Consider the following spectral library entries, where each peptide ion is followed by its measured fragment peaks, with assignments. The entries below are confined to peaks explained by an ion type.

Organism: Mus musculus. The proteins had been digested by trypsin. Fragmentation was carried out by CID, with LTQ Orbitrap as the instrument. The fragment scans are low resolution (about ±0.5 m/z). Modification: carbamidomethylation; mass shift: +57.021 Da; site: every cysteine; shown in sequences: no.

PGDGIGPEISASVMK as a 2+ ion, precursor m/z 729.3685
- 270.20[117] b3
- 327.29[125] b4
- 412.45[171] a5
- 422.40[101] b5-H2O
- 440.30[187] b5
- 464.50[49] y4
- 479.36[67] b6-H2O
- 622.50[154] y6
- 705.59[88] b8-H2O
- 717.38[69] y7-H2O
- 720.38[239] precursor-H2O++
- 808.46[56] a9
- 836.64[62] b9
- 923.73[53] b10
- 961.69[338] y9
- 962.66[147] y9 isotope
- 1018.68[1000] y10
- 1019.68[367] y10 isotope
- 1188.75[139] y12
- 1311.62[70] b14
ID confidence: almost certain